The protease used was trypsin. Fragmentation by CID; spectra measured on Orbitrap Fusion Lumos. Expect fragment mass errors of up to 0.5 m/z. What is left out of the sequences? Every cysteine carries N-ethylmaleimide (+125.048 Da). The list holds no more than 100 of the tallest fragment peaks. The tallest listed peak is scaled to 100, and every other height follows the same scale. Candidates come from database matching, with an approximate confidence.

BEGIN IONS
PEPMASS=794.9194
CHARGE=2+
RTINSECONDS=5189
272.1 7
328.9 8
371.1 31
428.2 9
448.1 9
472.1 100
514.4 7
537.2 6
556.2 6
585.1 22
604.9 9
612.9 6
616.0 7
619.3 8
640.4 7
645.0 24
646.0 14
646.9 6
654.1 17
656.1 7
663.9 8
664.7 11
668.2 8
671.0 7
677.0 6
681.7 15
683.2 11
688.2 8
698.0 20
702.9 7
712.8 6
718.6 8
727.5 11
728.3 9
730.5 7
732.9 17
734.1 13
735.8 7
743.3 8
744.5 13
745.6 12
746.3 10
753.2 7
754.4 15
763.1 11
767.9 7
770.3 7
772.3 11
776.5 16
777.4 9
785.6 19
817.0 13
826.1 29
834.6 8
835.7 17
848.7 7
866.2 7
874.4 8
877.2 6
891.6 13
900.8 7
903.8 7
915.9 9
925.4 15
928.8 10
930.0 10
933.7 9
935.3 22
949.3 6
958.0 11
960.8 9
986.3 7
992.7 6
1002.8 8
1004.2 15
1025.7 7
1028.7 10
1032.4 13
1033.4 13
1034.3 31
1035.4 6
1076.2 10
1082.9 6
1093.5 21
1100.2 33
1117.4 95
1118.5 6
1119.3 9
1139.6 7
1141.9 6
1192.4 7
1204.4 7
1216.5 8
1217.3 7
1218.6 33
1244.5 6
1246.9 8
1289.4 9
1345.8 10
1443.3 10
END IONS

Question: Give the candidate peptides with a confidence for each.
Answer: NEESGFVQLITPVR
Reliability: confident

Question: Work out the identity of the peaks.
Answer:
371.1	y3
472.1	y4
585.1	y5
663.9	b6
698.0	y6
763.1	b7
785.6	precursor-H2O++
826.1	y7
925.4	y8
986.3	b9-H2O
1004.2	b9
1100.2	b10-NH3
1117.4	b10
1118.5	b10 iso1
1216.5	y11
1217.3	y11 iso1
1218.6	b11
1345.8	y12

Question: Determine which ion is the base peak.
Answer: m/z 472.1: y4, the last 4 residues (TPVR), charge 1+.

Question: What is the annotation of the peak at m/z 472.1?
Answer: That peak, m/z 472.1, is y4: the last 4 residues (TPVR), charge 1+.

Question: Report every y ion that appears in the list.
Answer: y3, y4, y5, y6, y7, y8, y11 and y12.